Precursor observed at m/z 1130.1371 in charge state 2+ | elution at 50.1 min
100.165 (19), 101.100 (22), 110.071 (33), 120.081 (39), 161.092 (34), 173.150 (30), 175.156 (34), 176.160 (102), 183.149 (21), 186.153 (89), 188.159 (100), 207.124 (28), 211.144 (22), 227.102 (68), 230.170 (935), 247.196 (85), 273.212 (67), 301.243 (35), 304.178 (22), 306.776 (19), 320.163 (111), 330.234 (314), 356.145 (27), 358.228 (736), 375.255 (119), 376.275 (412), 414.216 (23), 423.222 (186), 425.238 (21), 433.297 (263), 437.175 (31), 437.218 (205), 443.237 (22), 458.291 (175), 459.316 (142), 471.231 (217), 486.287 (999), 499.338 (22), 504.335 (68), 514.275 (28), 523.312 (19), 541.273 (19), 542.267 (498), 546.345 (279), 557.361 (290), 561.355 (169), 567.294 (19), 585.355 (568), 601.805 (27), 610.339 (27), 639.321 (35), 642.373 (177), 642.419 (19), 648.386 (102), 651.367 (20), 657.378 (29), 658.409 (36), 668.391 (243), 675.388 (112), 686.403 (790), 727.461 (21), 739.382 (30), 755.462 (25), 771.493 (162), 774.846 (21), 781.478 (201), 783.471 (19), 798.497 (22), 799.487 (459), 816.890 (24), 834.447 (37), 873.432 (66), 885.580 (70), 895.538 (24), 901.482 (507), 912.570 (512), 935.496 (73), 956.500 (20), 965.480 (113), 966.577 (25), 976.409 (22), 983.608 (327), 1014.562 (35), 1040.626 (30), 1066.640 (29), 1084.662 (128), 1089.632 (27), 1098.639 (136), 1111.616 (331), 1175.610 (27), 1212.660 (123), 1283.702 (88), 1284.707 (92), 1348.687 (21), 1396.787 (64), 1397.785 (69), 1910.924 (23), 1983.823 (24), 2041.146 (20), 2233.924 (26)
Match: [+229.1629]-QQVTILATPLPEESM[+15.9949]K[+229.1629]
Estimated probability: 99%
PTMs: a TMT 6/10/11-plex tag on the N-terminus, oxidation on M15 and a TMT 6/10/11-plex tag on K16
Molecular formula: C94[13C]8H173N21[15N]2O31S
Theoretical neutral mass: 2258.2598 Da
Intensity explained: 71%
Bond coverage: 13 of 15
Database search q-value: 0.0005
Taxon: Mus musculus
Stretches of unproven order: P9-L10, P11-E12
Ions assigned: 486.287 b(2), 230.170 intact tag, 686.403 b(4), 358.228 b(1), 585.355 b(3), 912.570 b(6), 901.482 y(6)-CH4SO, 799.487 b(5), 376.275 y(1), 1111.616 y(8)-CH4SO, 983.608 b(7), 330.234 a(1), 557.361 a(3), 546.345 y(3)-CH4SO, 668.391 b(4)-H2O, 781.478 b(5)-H2O, 458.291 a(2), 771.493 a(5), 459.316 y(2)-CH4SO, 1084.662 b(8), 1212.660 y(9)-CH4SO, 965.480 y(6), 675.388 y(4)-CH4SO, 1284.707 y(10)-CH4SO isotope, 1283.702 y(10)-CH4SO, 1397.785 y(11)-CH4SO isotope, 227.102 int. PE, 1396.787 y(11)-CH4SO, 658.409 a(4), 1014.562 y(7)-CH4SO, 739.382 y(4), 1066.640 b(8)-H2O, 1175.610 y(8), 610.339 y(3), 356.145 int. PEE, 966.577 b(7)-NH3, 895.538 b(6)-NH3, 211.144 int. PL, 183.149 int. PL-CO, 523.312 y(2)

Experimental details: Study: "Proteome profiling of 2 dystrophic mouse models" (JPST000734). The sample was prepared from Mus musculus. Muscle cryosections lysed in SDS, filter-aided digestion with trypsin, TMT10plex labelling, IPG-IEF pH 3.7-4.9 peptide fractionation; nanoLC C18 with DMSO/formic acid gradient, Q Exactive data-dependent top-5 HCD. Experimental condition: strain: C57BL/6 background; material: tibialis anterior muscle; health: mixed: healthy and Duchenne muscular dystrophy models; multiplexed genotypes: wild type, mdx, mdx52 (3 mice each); fraction: IEF fraction 57. The digest was prepared with trypsin. The instrument was Q Exactive, and the fragmentation method was HCD.